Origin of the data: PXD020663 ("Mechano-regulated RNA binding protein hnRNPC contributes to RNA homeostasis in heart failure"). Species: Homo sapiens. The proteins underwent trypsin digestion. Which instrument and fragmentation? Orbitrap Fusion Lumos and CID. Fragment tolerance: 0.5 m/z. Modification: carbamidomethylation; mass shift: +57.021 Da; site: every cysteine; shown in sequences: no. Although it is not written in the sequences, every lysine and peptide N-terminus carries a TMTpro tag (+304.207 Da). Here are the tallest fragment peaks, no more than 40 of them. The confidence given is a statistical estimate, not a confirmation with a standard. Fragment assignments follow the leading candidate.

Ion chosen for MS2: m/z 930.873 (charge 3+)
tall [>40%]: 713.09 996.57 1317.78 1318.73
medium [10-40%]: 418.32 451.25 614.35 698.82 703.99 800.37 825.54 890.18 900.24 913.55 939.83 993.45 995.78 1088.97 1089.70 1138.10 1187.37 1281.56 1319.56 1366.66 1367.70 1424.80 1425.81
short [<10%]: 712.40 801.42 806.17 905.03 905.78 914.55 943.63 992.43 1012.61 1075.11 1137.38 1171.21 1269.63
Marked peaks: b1 = 418.32 | y1 = 451.25 | y2 = 614.35 | b7++ = 713.09 | y3 = 800.37 | y3 isotope = 801.42 | b10++ = 825.54 | b11++ = 890.18 | y10++ = 900.24 | y4 = 913.55 | y4 isotope = 914.55 | b12++ = 939.83 | y11++ = 943.63 | b6 = 992.43 | y12++ = 993.45 | b13++ = 996.57 | y5 = 1012.61 | b14++ = 1088.97 | y14++ = 1138.10 | y15++ = 1187.37 | y8 = 1269.63 | y9 = 1366.66 | y9 isotope = 1367.70 | b7 = 1424.80 | b7 isotope = 1425.81
Match: LVCEVSKPGAEVIWYK
Match confidence: confident
Modified residues: only the fixed ones
Theoretical neutral mass: 2789.5971 Da
Cleavages seen: 13 of 15
Protein: Titin (TTN, Q8WZ42)
Location: 13409-13424
Observed mass: 2789.597 Da